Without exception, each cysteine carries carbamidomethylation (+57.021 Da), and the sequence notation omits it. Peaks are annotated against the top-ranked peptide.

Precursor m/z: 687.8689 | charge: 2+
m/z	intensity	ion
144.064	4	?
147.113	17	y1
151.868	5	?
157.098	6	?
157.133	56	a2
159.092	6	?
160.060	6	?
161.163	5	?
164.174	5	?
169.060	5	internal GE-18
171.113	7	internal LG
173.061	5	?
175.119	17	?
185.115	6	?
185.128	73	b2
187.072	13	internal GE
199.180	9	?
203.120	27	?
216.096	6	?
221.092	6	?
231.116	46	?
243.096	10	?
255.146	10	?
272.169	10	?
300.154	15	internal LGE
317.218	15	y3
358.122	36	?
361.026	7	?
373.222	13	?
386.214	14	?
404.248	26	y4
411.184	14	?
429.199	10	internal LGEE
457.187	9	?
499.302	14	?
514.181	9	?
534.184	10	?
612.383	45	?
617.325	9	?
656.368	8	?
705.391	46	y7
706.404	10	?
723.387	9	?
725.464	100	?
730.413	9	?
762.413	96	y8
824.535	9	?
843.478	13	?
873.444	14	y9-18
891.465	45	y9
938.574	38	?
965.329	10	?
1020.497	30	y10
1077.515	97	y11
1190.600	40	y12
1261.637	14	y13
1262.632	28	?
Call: IALGEEGPGFSGIK, probability 98%
Mods: none | Elemental formula: C62H99N15O20 | Mass error: +3.0 ppm | Share of listed intensity explained: 51% | Backbone bonds with an ion: 10 of 13 | Order not fixed by the main ion series: P8-F10, G12-I13

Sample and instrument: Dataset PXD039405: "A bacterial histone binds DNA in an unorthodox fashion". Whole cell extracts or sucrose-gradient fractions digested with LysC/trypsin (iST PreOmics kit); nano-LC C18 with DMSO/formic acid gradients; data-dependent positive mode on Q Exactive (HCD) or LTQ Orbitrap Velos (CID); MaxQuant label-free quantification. Sample details: organism: Bdellovibrio bacteriovorus; material: cells; extract: whole cell extract; method: Q Exactive, HCD, 120 min gradient. Proteins were digested with trypsin. Which fragmentation method? HCD.